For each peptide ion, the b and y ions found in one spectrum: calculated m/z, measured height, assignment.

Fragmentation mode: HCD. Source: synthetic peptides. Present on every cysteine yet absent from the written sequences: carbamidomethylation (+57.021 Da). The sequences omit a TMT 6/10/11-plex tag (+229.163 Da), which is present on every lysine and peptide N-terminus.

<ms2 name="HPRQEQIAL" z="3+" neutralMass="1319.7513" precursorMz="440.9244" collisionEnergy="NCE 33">
<mz>132.102 184.118 203.139 367.229 439.246 503.275 559.817 595.336 1005.543</mz>
<intensity>140 10 80 40 200 999 280 130 20</intensity>
<ann>"y1" "b1^2" "y2" "b1" "b5^2" "b6^2" "b7^2" "b8^2" "b6"</ann>
</ms2>

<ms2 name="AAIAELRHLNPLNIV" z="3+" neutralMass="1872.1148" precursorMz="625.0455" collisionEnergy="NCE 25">
<mz>231.170 345.213 538.322 546.330 555.350 594.864 602.872 659.385 659.893 669.393 685.408 708.420 764.962 821.983 878.525</mz>
<intensity>174 43 22 43 152 22 174 43 869 22 43 22 478 999 87</intensity>
<ann>"y2" "y3" "y9^2" "b8^2" "y5" "y10^2" "b9^2" "y11^2" "b10^2" "y6" "b5" "b11^2" "b12^2" "b13^2" "b14^2"</ann>
</ms2>

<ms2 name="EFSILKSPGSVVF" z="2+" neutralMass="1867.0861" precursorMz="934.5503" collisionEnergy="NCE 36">
<mz>166.086 265.155 359.213 506.281 588.873 593.313 605.329 632.389 692.361 706.397 709.426 752.942 802.477 819.481 852.011 1049.619 1162.703 1176.739 1263.771 1275.787 1362.819 1509.888</mz>
<intensity>20 20 220 90 380 160 70 390 30 160 220 999 709 190 559 80 80 70 50 30 40 30</intensity>
<ann>"y1" "y2" "b1" "b2" "b6^2" "b3" "y6" "b7^2" "y7" "b4" "b9^2" "b10^2" "b11^2" "b5" "b12^2" "y8" "y9" "b6" "b7" "y10" "y11" "y12"</ann>
</ms2>

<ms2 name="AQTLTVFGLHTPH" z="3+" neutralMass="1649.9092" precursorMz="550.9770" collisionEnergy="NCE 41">
<mz>156.077 246.122 253.130 301.207 302.664 331.174 354.177 404.709 429.266 491.236 530.314 643.398 661.342 744.445 808.410 843.514 1047.604</mz>
<intensity>759 80 400 80 10 50 70 60 400 50 999 460 50 360 50 60 30</intensity>
<ann>"y1" "y4^2" "y2" "b1" "y5^2" "y6^2" "y3" "y7^2" "b2" "y4" "b3" "b4" "y6" "b5" "y7" "b6" "b8"</ann>
</ms2>

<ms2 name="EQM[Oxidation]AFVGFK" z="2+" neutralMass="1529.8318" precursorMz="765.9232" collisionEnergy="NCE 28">
<mz>359.213 376.276 487.271 523.344 580.366 634.307 679.434 705.344 826.502 852.412 897.540 951.481 1008.502 1044.575 1155.571 1172.634</mz>
<intensity>569 500 390 200 999 150 370 160 310 220 240 280 70 70 60 120</intensity>
<ann>"b1" "y1" "b2" "y2" "y3" "b3" "y4" "b4" "y5" "b5" "y6" "b6" "b7" "y7" "b8" "y8"</ann>
</ms2>

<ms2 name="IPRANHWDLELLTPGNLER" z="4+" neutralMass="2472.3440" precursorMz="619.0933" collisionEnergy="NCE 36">
<mz>175.119 304.162 343.185 343.254 393.709 407.223 417.246 444.917 459.777 487.932 525.626 531.289 552.817 563.321 588.310 597.003 610.330 666.872 685.363 686.376 731.394 786.410 787.936 844.478 899.495 918.547 1012.579</mz>
<intensity>80 10 230 50 30 160 20 50 50 140 30 40 50 20 180 10 440 190 689 200 999 170 410 60 60 10 20</intensity>
<ann>"y1" "y2" "y6^2" "b1" "y7^2" "b8^3" "y3" "b9^3" "b6^2" "b10^3" "b11^3" "y4" "b7^2" "b12^3" "y5" "b13^3" "b8^2" "b9^2" "y6" "b16^3" "b10^2" "y7" "b11^2" "b12^2" "y8" "b6" "y9"</ann>
</ms2>

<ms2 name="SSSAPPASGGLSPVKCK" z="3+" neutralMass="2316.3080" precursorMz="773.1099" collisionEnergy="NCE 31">
<mz>317.202 376.276 404.234 447.286 491.266 536.306 545.346 562.303 588.862 645.404 659.356 673.915 702.426 745.942 756.409 781.460 827.446 829.987 878.513 891.512 893.564 914.032 957.548 971.527 992.633 1001.064 1028.521 1089.685 1141.605 1176.718 1228.637 1403.844 1490.876 1658.966</mz>
<intensity>80 100 50 50 130 100 480 689 290 40 60 60 90 110 20 30 90 140 999 110 80 90 70 90 30 80 170 340 120 150 130 30 20 20</intensity>
<ann>"b1" "y1" "b2" "y3^2" "b3" "y2" "y5^2" "b4" "y6^2" "y7^2" "b5" "y8^2" "y9^2" "y10^2" "b6" "y11^2" "b7" "y12^2" "y13^2" "b15^2" "y3" "y14^2" "y15^2" "b16^2" "y4" "y16^2" "b10" "y5" "b11" "y6" "b12" "y9" "y10" "y12"</ann>
</ms2>